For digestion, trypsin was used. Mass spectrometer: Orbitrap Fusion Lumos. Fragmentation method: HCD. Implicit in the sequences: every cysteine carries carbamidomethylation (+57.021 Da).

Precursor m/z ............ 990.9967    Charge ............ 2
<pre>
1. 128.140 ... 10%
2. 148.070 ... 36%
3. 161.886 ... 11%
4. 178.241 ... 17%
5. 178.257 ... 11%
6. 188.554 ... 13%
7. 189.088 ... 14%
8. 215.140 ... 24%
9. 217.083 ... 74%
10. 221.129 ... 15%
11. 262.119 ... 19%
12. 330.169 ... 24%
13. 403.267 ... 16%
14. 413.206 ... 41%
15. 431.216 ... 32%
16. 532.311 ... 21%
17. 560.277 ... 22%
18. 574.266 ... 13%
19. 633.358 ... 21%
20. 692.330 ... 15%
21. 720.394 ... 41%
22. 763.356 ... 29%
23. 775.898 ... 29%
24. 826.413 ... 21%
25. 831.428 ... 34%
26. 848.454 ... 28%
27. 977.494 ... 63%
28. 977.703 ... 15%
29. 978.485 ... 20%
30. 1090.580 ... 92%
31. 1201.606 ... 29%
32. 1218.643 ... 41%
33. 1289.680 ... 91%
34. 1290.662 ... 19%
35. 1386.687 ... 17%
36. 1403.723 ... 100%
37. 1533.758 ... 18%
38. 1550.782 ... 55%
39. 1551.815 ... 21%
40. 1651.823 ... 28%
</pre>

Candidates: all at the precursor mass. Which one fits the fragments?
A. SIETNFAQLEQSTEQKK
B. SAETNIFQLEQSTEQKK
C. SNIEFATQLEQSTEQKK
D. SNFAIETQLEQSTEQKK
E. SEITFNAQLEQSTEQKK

SEITFNAQLEQSTEQKK (E). b and y ions that find a matching peak: 17 for A, 9 for B, 9 for C, 9 for D and 19 for E.

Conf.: firm, 99%
Ion assignments:
m/z 189.09: a2
m/z 215.14: IT internal
m/z 217.08: b2
m/z 262.12: FN internal
m/z 330.17: b3
m/z 403.27: y3
m/z 413.21: b4-18
m/z 431.22: b4
m/z 532.31: y4
m/z 560.28: b5-18
m/z 633.36: y5
m/z 692.33: b6
m/z 720.39: y6
m/z 763.36: b7
m/z 775.90: y13^2
m/z 826.41: y14^2
m/z 831.43: y7-17
m/z 848.45: y7
m/z 977.49: y8
m/z 1090.58: y9
m/z 1201.61: y10-17
m/z 1218.64: y10
m/z 1289.68: y11
m/z 1386.69: y12-17
m/z 1403.72: y12
m/z 1533.76: y13-17
m/z 1550.78: y13
m/z 1651.82: y14